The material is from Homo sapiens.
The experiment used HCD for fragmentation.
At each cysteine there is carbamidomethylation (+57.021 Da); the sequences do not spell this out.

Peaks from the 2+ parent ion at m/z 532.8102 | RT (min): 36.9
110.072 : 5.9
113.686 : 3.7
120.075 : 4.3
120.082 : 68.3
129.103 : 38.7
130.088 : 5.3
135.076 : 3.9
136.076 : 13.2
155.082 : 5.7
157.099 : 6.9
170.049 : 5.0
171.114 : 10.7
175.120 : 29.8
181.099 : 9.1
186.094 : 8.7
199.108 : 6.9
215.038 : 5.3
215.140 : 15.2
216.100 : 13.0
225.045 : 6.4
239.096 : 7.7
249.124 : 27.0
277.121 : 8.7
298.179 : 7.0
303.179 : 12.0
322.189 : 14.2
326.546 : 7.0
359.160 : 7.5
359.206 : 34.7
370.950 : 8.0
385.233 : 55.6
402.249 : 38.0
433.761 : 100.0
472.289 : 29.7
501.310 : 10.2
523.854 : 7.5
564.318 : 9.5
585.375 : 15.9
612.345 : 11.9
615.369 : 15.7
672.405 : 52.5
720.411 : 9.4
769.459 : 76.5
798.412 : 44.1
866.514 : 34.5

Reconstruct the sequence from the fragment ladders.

The 2+ precursor at m/z 532.8102 corresponds to a neutral mass of 1063.606 Da.

In the y series, reading runs from the C-terminus and begins at water plus a proton (19.018):
y1 175.120: +156.102 = R
y3 359.206: +184.086 = a gap consistent with P + S
y4 472.289: +113.083 = L/I
y5 585.375: +113.086 = L/I
y6 672.405: +87.030 = S
y7 769.459: +97.054 = P
y8 866.514: +97.055 = P
The gap from the last y ion to the whole peptide (MH+) is 198.10, which corresponds to a gap consistent with P + T

Combined: [198.10 Da]PPSLL[184.086 Da]R. These steps give only the mass of each gap. Mass does not tell L from I, so L stands for either.

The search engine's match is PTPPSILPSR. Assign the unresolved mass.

The gap of 198.10 is PT, calculated 198.100.
The gap of 184.086 is PS, calculated 184.085.
The peptide's calculated mass is 1063.603 Da.

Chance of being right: 99%
Identified fragments: 171.11 is a2 | 175.12 is y1 | 181.10 is b2-H2O | 199.11 is b2 | 298.18 is int. PSI | 359.21 is y3 | 385.23 is y7++ | 433.76 is y8++ | 472.29 is y4 | 585.38 is y5 | 672.41 is y6 | 769.46 is y7 | 866.51 is y8